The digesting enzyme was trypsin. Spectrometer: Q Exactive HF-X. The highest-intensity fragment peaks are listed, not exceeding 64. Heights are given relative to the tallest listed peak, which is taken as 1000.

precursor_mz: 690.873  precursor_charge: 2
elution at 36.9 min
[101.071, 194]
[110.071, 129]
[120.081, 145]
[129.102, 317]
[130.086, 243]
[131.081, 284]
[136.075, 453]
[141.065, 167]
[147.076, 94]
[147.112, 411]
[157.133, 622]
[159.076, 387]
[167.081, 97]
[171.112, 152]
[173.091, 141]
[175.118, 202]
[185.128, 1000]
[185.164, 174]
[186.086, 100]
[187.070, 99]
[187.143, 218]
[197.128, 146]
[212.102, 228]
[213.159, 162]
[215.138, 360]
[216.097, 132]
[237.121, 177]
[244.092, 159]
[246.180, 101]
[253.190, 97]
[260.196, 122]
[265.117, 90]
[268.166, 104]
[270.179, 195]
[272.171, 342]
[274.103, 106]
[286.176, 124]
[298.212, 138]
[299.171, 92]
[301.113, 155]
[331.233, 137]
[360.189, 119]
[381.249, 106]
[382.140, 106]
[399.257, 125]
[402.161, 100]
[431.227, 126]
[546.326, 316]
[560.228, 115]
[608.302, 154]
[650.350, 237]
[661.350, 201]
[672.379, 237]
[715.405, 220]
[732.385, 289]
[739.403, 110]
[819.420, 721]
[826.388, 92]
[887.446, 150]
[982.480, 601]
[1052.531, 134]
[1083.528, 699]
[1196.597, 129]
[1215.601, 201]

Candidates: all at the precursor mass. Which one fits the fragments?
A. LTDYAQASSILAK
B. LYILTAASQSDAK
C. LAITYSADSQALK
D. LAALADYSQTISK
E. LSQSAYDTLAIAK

Best fit: C

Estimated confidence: very strong, 99%
Ion assignments: 185.128 (b2); 819.420 (y8); 1083.528 (y10); 157.133 (a2); 982.480 (y9); 136.075 (immonium Y); 147.112 (y1); 159.076 (SA internal); 215.138 (IT internal); 129.102 (y1-H2O); 546.326 (y5); 732.385 (y7); 131.081 (SA-CO internal); 130.086 (y1-NH3); 187.143 (IT-CO internal); 661.350 (y6); 101.071 (immonium Q); 237.121 (TY-CO internal); 141.065 (SA-H2O internal); 197.128 (IT-H2O internal); 298.212 (b3); 331.233 (y3); 216.097 (SQ internal); 399.257 (b4); 286.176 (AIT internal); 260.196 (y2); 274.103 (SAD internal); 381.249 (b4-H2O); 268.166 (AIT-H2O internal); 402.161 (ADSQ internal); 187.070 (AD internal); 265.117 (TY internal)